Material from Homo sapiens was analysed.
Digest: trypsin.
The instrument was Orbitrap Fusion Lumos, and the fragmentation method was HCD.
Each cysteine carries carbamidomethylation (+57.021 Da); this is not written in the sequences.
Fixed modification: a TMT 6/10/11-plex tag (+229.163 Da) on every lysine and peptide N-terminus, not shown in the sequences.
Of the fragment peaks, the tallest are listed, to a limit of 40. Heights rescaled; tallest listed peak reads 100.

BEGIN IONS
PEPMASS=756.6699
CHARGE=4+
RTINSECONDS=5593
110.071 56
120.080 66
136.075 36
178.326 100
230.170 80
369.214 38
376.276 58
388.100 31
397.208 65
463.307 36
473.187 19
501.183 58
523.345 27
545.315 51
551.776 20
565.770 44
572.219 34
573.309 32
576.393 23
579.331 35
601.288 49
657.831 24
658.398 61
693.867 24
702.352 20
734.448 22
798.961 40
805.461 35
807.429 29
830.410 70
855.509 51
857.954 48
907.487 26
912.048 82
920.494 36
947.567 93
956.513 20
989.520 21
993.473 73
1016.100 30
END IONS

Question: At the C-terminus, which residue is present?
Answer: Lysine [K].

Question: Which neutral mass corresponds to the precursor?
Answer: (m/z − 1.00728) × 4 = 3022.650 Da.

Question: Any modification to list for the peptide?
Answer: Negative.

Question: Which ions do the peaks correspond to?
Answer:
376.276,y1+ +K
463.307,y2+ +S
576.393,y3+ +L
947.567,y6+ +EEL
734.448,y8++ +KY
798.961,y9++ +E
855.509,y10++ +L
912.048,y11++ +L
1016.100,y13++ +HA
573.309,b3+ +EVD
702.352,b4+ +E
830.410,b5+ +Q
993.473,b6+ +Y
565.770,b7++ +H
601.288,b8++ +A
657.831,b9++ +L
545.315,a3+
110.071,H immonium
136.075,Y immonium
230.170,cleaved tag

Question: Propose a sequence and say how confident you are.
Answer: EVDEQYHALLEKYEELLSK
How sure: 0.99